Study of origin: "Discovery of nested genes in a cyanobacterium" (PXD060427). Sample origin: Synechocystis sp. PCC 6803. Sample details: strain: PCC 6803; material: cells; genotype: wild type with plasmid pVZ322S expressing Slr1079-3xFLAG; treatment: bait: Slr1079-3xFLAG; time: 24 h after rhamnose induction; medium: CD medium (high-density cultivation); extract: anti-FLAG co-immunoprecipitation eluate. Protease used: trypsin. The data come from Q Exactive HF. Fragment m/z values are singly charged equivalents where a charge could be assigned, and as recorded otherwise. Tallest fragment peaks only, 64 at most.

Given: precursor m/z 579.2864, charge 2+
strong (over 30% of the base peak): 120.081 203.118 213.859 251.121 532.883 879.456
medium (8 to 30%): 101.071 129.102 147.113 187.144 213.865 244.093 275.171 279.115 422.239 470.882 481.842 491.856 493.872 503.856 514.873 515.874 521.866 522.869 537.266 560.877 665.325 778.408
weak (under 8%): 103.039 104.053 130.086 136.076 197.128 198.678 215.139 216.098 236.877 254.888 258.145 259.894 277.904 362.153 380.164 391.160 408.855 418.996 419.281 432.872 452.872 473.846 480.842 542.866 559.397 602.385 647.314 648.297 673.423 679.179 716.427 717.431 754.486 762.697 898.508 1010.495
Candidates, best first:
1. FMTIQDFQK (confident)
Modified residues: none
Elemental formula: C53H80N12O15S
Calculated monoisotopic mass: 1156.5587 Da
Bonds covered: 8 of 8
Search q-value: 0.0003
Protein: Ssl2781 protein (ssl2781, P73945)
Residues: 23-31
Fragment annotation: 251.121 a2, 120.081 imm F, 879.456 y7, 665.325 y5, 279.115 b2, 422.239 y3, 778.408 y6, 147.113 y1, 187.144 TI-CO internal, 129.102 y1-H2O, 101.071 imm Q, 537.266 y4, 275.171 y2, 244.093 QD internal, 104.053 imm M, 362.153 b3-H2O, 648.297 y5-NH3, 647.314 y5-H2O, 197.128 TI-H2O internal, 215.139 TI internal, 258.145 y2-NH3, 130.086 y1-NH3, 380.164 b3, 391.160 QDF internal, 1010.495 y8, 216.098 QD-CO internal